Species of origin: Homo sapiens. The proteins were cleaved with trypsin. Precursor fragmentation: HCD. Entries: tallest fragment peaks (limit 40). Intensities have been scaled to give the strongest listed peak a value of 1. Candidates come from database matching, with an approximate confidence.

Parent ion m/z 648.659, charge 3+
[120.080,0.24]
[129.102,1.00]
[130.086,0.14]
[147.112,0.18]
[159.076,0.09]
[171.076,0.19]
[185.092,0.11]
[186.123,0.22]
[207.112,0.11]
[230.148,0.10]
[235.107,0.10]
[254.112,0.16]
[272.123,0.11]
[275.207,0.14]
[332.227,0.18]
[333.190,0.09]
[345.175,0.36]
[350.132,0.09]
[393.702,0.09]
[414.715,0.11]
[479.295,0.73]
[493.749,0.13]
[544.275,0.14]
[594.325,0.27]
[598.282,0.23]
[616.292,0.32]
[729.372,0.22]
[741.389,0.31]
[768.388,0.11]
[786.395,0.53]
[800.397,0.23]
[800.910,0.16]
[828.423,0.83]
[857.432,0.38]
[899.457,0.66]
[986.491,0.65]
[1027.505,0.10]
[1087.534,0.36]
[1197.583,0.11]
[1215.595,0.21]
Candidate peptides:
#1 KTDPSSLGATSASFN(+0.98)FGKK - almost certain, 99%
Modifications: deamidation on N15
Elemental formula: C85H134N22O30
Bond coverage: 15 of 18
Fragment matches: 120.080 [imm. F], 129.102 [y1-H2O], 130.086 [y1-NH3], 147.112 [y1], 159.076 [SA internal], 185.092 [PS internal], 186.123 [GK internal], 207.112 [SF-CO internal], 230.148 [b2], 235.107 [SF internal], 254.112 [PSS-H2O internal], 272.123 [PSS internal], 275.207 [y2], 332.227 [y3], 333.190 [FGK internal], 345.175 [b3], 350.132 [SFN(+0.98) internal], 393.702 [b8 2+], 414.715 [y7 2+], 479.295 [y4], 493.749 [y9 2+], 544.275 [y10 2+], 594.325 [y5], 598.282 [b6-H2O], 616.292 [b6], 729.372 [b7], 741.389 [y6], 768.388 [b8-H2O], 786.395 [b8], 800.397 [y16 2+], 828.423 [y7], 857.432 [b9], 899.457 [y8], 986.491 [y9], 1027.505 [b11-H2O], 1087.534 [y10], 1197.583 [y12-H2O], 1215.595 [y12]